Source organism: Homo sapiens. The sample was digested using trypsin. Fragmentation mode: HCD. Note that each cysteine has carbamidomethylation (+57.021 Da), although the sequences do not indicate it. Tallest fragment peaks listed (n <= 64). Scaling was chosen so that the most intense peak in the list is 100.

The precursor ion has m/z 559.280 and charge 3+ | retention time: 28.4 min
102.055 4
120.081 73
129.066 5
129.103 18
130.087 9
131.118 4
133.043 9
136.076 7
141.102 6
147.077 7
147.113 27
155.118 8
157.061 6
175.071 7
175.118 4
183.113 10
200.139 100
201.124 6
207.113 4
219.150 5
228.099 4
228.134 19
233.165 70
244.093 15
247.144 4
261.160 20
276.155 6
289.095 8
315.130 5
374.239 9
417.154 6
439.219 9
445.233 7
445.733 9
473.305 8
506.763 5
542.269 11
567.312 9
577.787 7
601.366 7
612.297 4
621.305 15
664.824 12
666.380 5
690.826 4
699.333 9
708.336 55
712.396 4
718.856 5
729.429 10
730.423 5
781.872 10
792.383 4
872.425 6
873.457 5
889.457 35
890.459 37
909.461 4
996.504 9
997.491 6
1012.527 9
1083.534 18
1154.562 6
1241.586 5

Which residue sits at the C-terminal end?
K = lysine.

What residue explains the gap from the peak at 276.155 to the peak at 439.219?
Observed 163.064, residue mass 163.063, matched to tyrosine (Y).

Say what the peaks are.
mz,ion
120.081,imm(F)
233.165,a2
708.336,y13 2+
147.113,y1
261.160,b2
129.103,y1-H2O
1083.534,y9
621.305,y11 2+
244.093,int(NE)
664.824,y12 2+
542.269,y9 2+
781.872,y14 2+
567.312,y4
130.087,y1-NH3
439.219,y3
996.504,y8
699.333,y13-H2O 2+
147.077,int(SS-CO)
175.071,int(SS)
577.787,y10 2+
136.076,imm(Y)
276.155,y2
157.061,int(SS-H2O)
1154.562,y10
1241.586,y11
666.380,y5
909.461,y7
612.297,y11-H2O 2+
102.055,imm(E)

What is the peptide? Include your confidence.
LFSSSASSNEVKYEK
Assignment confidence: 99%

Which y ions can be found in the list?
y1, y2, y3, y4, y5, y7, y8, y9, y10, y11, y12, y13 and y14.

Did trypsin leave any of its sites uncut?
Count: 1. Location: after K12.

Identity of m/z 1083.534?
Peak at m/z 1083.534, assigned y9: the last 9 residues (SSNEVKYEK), charge 1+.